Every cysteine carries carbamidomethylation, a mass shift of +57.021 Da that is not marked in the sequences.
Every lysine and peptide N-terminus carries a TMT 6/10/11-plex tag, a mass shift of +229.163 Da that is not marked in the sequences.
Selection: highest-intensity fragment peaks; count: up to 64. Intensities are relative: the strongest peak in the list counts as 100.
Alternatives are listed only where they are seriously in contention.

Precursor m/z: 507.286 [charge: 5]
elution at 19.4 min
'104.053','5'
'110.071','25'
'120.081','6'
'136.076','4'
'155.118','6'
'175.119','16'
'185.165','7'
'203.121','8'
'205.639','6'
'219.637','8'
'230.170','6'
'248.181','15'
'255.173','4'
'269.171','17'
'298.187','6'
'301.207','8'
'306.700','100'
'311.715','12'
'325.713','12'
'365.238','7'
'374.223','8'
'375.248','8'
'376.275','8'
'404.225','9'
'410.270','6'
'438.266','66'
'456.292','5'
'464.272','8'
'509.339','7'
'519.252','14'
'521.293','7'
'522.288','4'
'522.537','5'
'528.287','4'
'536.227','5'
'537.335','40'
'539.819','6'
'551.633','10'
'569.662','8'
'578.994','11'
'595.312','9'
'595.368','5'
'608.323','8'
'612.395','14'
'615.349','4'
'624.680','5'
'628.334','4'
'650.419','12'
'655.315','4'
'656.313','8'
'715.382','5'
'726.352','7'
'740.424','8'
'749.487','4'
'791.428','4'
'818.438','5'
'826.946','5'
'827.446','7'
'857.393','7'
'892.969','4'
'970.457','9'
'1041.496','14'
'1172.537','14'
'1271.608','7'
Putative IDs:
* AHVIVMAATN[Deamidated]RPNSIDPALRR - about even, 55%
* AHVIVMAATNRPN[Deamidated]SIDPALRR - about even, 40%
Same sequence; the site is what is uncertain.
Source protein: Transitional endoplasmic reticulum ATPase (VCP, P55072)
Location: 339-359
Taxon: Homo sapiens
Measured neutral mass: 2531.394 Da
Ion assignments (first sequence):
175.119  y1
612.395  y5
306.700  y5++
464.272  y8++
521.293  y9++
791.428  y14++
826.946  y15++
551.633  y15+++
595.312  y16+++
628.334  y17+++
301.207  b1
438.266  b2
219.637  b2++
537.335  b3
269.171  b3++
650.419  b4
325.713  b4++
749.487  b5
375.248  b5++
595.368  y5-NH3
298.187  y5-NH3++
818.438  y15-NH3++
410.270  a2
509.339  a3
104.053  Imm-M
110.071  Imm-H
230.170  intact tag
827.446  y15++ isotope

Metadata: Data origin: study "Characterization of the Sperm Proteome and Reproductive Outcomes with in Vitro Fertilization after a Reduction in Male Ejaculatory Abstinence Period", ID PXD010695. The sample was taken from Homo sapiens. The proteins were cleaved with trypsin. Note that the data were acquired on Orbitrap Fusion with HCD fragmentation.